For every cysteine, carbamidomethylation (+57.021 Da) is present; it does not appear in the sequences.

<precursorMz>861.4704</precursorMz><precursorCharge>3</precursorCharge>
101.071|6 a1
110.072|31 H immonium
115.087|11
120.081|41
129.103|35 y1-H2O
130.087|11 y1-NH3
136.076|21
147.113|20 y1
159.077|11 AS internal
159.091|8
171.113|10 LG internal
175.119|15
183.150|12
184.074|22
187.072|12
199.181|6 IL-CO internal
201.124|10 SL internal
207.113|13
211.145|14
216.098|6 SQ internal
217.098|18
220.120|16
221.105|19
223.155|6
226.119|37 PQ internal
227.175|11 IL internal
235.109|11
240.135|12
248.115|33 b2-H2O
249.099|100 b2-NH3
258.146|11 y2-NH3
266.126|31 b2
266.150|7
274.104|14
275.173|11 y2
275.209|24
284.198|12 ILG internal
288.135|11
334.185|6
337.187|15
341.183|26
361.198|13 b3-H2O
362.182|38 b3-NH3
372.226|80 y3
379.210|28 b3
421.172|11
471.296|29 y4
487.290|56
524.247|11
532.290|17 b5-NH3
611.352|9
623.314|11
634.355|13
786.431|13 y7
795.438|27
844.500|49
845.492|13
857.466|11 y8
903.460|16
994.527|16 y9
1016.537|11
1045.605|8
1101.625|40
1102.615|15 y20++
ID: QHILGLVSQQEEIIHASLDVPQK (confidence 90%)
Modified residues: none
Elemental formula: C114H188N32O36
Calculated monoisotopic mass: 2581.3864 Da
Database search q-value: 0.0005
Species: Neurospora crassa

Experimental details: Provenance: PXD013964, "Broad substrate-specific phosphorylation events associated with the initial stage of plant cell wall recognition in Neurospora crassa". Source organism: Neurospora crassa. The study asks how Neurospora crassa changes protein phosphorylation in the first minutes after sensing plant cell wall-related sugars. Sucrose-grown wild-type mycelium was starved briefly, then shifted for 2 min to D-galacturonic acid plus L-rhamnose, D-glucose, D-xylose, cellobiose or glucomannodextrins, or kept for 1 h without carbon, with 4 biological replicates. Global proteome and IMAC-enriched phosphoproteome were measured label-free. Sample details: strain: FGSC 2489; genotype: wild type; medium: Vogel's salts, pre-grown on 2% sucrose; treatment: D-xylose; dose: 2 mM; time: 2 minute. Proteins were subjected to digestion with trypsin. Instrument for these spectra: Q Exactive.